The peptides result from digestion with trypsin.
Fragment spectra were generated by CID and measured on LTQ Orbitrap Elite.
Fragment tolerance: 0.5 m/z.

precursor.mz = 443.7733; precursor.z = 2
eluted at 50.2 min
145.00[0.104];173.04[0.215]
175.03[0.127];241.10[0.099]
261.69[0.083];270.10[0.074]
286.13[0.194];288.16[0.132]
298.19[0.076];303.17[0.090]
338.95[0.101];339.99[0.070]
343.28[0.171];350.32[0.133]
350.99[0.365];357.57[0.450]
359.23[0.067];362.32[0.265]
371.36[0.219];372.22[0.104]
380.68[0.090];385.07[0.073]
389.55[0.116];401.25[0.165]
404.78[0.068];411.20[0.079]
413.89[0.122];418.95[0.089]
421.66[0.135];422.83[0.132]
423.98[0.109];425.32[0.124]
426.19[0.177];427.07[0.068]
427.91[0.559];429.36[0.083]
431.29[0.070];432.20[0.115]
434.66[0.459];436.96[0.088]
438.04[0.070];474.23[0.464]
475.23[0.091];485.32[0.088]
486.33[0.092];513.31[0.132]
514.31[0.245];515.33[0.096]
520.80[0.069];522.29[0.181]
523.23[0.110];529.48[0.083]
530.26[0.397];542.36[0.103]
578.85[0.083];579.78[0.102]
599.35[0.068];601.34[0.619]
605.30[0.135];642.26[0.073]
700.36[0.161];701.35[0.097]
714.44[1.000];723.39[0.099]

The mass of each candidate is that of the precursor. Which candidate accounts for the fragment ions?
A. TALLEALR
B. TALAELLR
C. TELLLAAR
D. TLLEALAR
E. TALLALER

(B)
Matched fragment ions of the b and y series: 9 for A, 11 for B, 1 for C, 2 for D and 6 for E.

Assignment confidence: near certain
Fragment ions: [(145.00, "a2"), (173.04, "b2"), (175.03, "y1"), (270.10, "y2-18"), (286.13, "b3"), (288.16, "y2"), (357.57, "y6^2"), (401.25, "y3"), (434.66, "prec-18^2"), (513.31, "y4-17"), (530.26, "y4"), (599.35, "b6"), (601.34, "y5"), (714.44, "y6")]